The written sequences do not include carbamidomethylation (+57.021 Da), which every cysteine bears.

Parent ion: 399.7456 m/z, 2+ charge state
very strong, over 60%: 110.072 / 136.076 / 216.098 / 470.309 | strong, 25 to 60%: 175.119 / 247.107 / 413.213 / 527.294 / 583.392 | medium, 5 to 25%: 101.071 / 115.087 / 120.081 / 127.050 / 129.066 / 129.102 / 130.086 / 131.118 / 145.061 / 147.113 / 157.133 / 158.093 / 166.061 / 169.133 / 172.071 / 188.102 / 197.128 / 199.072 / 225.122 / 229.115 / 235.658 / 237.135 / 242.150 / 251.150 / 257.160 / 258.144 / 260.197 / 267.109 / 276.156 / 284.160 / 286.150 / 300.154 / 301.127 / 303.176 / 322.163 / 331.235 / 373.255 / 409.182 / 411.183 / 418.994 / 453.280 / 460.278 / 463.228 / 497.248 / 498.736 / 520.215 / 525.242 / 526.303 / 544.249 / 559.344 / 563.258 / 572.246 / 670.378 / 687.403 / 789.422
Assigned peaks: 470.309 is y4, 216.098 is b2, 175.119 is y1, 583.392 is y5, 158.093 is y1-NH3, 373.255 is y3, 235.658 is y4++, 199.072 is b2-NH3, 257.160 is y2-NH3, 188.102 is a2, 453.280 is y4-NH3
Likeliest peptide: TNLPVVR
Confidence: 98%
Molecular formula: C35H63N11O10
Calculated mass: 797.4759 Da
Precursor mass error: +0.9 ppm
Matched intensity: 29%
Bond coverage: 4 of 6
Observed mass: 797.477 Da

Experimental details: Proteolytic enzyme: trypsin. Acquisition: HCD on Q Exactive HF.